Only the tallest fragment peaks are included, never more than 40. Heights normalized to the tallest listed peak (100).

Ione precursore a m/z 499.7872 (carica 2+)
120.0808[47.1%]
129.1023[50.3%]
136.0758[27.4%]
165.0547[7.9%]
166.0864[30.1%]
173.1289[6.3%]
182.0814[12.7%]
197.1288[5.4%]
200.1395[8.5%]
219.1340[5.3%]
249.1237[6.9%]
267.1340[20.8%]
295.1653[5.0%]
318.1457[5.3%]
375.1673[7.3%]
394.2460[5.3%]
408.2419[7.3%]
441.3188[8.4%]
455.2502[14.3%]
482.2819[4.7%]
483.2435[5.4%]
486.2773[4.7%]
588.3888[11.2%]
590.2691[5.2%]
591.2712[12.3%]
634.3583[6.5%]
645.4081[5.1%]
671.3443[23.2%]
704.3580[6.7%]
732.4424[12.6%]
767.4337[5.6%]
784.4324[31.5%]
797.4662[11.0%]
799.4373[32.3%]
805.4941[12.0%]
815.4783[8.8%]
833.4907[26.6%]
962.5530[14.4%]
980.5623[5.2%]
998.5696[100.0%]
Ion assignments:
y1 +F: 166.09
y2 +T: 267.13
y6: 671.34
y7 +K: 799.44
b2 +AK: 200.14
b4 +KL: 441.32
b5 +F: 588.39
b6 +G: 645.41
b7 +S: 732.44
b8 +T: 833.49
y2-H2O: 249.12
b8-H2O: 815.48
b8-H2O++: 408.24
a8: 805.49
precursor: 998.57
immonium F: 120.08
First choice: AKKLFGSTF
Confidence: 99%
PTMs: none
Calculated monoisotopic mass: 997.5597 Da
Bond coverage: 7 of 8
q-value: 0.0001
Source protein: Protein mono-ADP-ribosyltransferase PARP8 (PARP8, Q8N3A8)
Position in protein: 686-694
Taxon: Homo sapiens
Order taken from the database: A1-K2

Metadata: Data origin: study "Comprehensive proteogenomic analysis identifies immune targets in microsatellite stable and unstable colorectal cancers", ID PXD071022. The biological source of the sample is Homo sapiens. Experimental condition: material: primary tumor tissue (colon); clinical group: colorectal adenocarcinoma; extract: HLA class I peptides (W6/32 immunoprecipitation). Data were acquired on peptides that had not been treated with a protease. The mass spectrometer was Orbitrap Ascend.